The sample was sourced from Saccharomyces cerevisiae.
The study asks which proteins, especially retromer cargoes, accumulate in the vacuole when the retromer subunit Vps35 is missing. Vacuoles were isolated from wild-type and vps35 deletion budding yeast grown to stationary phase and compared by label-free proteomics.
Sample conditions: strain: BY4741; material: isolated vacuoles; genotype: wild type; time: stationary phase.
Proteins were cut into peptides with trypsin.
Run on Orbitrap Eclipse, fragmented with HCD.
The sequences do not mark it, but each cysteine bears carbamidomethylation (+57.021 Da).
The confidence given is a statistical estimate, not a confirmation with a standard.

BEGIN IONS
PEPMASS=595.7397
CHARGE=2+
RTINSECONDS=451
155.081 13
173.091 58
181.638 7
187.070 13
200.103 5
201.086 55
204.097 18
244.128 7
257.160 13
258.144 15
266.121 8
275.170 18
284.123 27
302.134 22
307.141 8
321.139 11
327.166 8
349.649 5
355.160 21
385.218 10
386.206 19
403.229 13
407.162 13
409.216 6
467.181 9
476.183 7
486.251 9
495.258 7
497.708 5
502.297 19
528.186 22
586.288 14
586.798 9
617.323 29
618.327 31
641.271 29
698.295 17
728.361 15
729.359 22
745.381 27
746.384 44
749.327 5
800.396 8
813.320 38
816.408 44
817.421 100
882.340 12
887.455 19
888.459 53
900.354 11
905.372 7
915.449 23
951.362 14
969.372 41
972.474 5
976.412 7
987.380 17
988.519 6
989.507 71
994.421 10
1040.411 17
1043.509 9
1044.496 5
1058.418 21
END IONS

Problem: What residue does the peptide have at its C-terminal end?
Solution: N (asparagine).

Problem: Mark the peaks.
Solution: 204.097 = y2, 266.121 = b2, 528.186 = b4, 641.271 = b5, 321.139 = b5²⁺, 698.295 = b6, 349.649 = b6²⁺, 813.320 = b7, 407.162 = b7²⁺, 900.354 = b8, 987.380 = b9, 1058.418 = b10, 187.070 = y2-NH3, 882.340 = b8-H2O, 969.372 = b9-H2O, 994.421 = b10-CH4SO, 1040.411 = b10-H2O

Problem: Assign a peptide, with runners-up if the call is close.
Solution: {"HQM[+15.9949]DLGDSSAN": "very strong, 99%"}

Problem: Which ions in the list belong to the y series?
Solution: y2.

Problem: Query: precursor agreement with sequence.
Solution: Expected m/z 595.7408; deviation -1.8 ppm.

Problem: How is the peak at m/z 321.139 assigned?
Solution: At m/z 321.139 the ion is b5²⁺, which denotes the first 5 residues (HQMDL), charge 2+.